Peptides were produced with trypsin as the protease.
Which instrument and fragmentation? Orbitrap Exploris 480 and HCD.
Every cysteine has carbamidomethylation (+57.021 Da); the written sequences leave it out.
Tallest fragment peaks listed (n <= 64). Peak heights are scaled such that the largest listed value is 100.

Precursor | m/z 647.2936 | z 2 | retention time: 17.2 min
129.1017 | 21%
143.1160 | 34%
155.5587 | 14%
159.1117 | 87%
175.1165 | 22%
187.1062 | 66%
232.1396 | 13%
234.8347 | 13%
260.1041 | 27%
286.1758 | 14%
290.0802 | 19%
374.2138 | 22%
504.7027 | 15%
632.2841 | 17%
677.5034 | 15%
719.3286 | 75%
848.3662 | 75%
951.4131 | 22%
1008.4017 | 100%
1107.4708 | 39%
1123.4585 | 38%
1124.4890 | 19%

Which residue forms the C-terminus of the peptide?
Arginine, R.

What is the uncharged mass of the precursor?
Computed: 1292.573 Da. Method: (m/z − 1.00728) × 2.

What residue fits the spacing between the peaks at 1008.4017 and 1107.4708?
The separation is 99.0691, consistent with valine (V) at residue mass 99.0684.

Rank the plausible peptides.
- SVVCESEEAAGR (99%)

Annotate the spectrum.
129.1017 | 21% unknown
143.1160 | 34% unknown
155.5587 | 14% unknown
159.1117 | 87% a2
175.1165 | 22% y1
187.1062 | 66% b2
232.1396 | 13% y2
234.8347 | 13% unknown
260.1041 | 27% internal-VC
286.1758 | 14% b3
290.0802 | 19% internal-CE
374.2138 | 22% y4
504.7027 | 15% y9++
632.2841 | 17% unknown
677.5034 | 15% unknown
719.3286 | 75% y7
848.3662 | 75% y8
951.4131 | 22% unknown
1008.4017 | 100% y9
1107.4708 | 39% y10
1123.4585 | 38% unknown
1124.4890 | 19% unknown

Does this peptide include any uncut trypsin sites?
The peptide contains none.

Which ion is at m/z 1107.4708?
m/z 1107.4708, ion y10, the last 10 residues (VCESEEAAGR), charge 1+.

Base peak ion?
m/z 1008.4017 is identified as y9, representing the last 9 residues (CESEEAAGR), charge 1+.

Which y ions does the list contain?
y1, y2, y4, y7, y8, y9 and y10.